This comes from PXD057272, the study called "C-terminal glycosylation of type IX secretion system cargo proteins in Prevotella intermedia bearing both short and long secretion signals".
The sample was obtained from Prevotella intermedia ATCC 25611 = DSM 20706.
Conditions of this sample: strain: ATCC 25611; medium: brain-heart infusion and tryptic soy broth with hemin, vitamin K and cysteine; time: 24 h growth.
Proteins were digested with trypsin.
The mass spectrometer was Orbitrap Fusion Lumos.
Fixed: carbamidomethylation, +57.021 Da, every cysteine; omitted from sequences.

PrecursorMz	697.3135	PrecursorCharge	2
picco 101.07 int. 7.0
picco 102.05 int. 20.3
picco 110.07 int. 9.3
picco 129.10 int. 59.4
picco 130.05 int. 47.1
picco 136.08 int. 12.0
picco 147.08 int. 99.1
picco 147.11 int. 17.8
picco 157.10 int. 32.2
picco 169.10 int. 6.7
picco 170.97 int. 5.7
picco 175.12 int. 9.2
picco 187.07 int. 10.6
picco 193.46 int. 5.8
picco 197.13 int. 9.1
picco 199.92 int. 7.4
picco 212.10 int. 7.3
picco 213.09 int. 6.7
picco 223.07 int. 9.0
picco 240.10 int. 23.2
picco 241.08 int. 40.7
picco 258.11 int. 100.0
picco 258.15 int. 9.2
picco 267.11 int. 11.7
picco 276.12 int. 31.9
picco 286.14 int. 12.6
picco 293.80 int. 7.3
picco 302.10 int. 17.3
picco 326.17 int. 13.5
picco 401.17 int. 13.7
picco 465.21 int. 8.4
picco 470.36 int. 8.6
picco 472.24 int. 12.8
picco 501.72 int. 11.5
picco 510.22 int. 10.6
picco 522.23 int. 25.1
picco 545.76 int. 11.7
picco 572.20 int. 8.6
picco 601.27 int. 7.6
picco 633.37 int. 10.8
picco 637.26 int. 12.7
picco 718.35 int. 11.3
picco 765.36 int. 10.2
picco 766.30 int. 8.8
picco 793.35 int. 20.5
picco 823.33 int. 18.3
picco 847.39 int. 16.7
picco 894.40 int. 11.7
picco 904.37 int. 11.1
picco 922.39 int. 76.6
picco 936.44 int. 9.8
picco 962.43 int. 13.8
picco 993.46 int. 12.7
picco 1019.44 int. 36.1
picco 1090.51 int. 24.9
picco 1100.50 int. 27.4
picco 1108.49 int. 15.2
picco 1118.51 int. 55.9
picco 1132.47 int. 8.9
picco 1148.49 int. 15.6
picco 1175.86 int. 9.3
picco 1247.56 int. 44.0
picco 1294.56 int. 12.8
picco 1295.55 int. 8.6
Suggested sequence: VGEDGPTHEPVEQ [very high, 99%]
Mods: none
Elemental formula: C58H88N16O24
Theoretical neutral mass: 1392.6157 Da
Backbone bonds with an ion: 10 of 12
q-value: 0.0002
Measured neutral mass: 1392.612 Da
Peptide ends: one end was not made by the enzyme
Fragment assignments:
picco 101.07 int. 7.0 = imm. Q
picco 102.05 int. 20.3 = imm. E
picco 110.07 int. 9.3 = imm. H
picco 129.10 int. 59.4 = a2
picco 130.05 int. 47.1 = y1-NH3
picco 136.08 int. 12.0 = unknown
picco 147.08 int. 99.1 = y1
picco 147.11 int. 17.8 = unknown
picco 157.10 int. 32.2 = b2
picco 169.10 int. 6.7 = unknown
picco 170.97 int. 5.7 = unknown
picco 175.12 int. 9.2 = unknown
picco 187.07 int. 10.6 = GE internal
picco 193.46 int. 5.8 = unknown
picco 197.13 int. 9.1 = PV internal
picco 199.92 int. 7.4 = unknown
picco 212.10 int. 7.3 = unknown
picco 213.09 int. 6.7 = unknown
picco 223.07 int. 9.0 = unknown
picco 240.10 int. 23.2 = unknown
picco 241.08 int. 40.7 = unknown
picco 258.11 int. 100.0 = y2-H2O
picco 258.15 int. 9.2 = a3
picco 267.11 int. 11.7 = HE internal
picco 276.12 int. 31.9 = y2
picco 286.14 int. 12.6 = b3
picco 293.80 int. 7.3 = unknown
picco 302.10 int. 17.3 = GED internal
picco 326.17 int. 13.5 = EPV internal
picco 401.17 int. 13.7 = b4
picco 465.21 int. 8.4 = PTHE internal
picco 470.36 int. 8.6 = unknown
picco 472.24 int. 12.8 = y4
picco 501.72 int. 11.5 = unknown
picco 510.22 int. 10.6 = b10^2
picco 522.23 int. 25.1 = unknown
picco 545.76 int. 11.7 = unknown
picco 572.20 int. 8.6 = unknown
picco 601.27 int. 7.6 = unknown
picco 633.37 int. 10.8 = unknown
picco 637.26 int. 12.7 = unknown
picco 718.35 int. 11.3 = unknown
picco 765.36 int. 10.2 = a8
picco 766.30 int. 8.8 = unknown
picco 793.35 int. 20.5 = b8
picco 823.33 int. 18.3 = unknown
picco 847.39 int. 16.7 = unknown
picco 894.40 int. 11.7 = a9
picco 904.37 int. 11.1 = unknown
picco 922.39 int. 76.6 = b9
picco 936.44 int. 9.8 = y8
picco 962.43 int. 13.8 = unknown
picco 993.46 int. 12.7 = y9
picco 1019.44 int. 36.1 = b10
picco 1090.51 int. 24.9 = a11
picco 1100.50 int. 27.4 = b11-H2O
picco 1108.49 int. 15.2 = y10
picco 1118.51 int. 55.9 = b11
picco 1132.47 int. 8.9 = unknown
picco 1148.49 int. 15.6 = unknown
picco 1175.86 int. 9.3 = unknown
picco 1247.56 int. 44.0 = b12
picco 1294.56 int. 12.8 = y12
picco 1295.55 int. 8.6 = unknown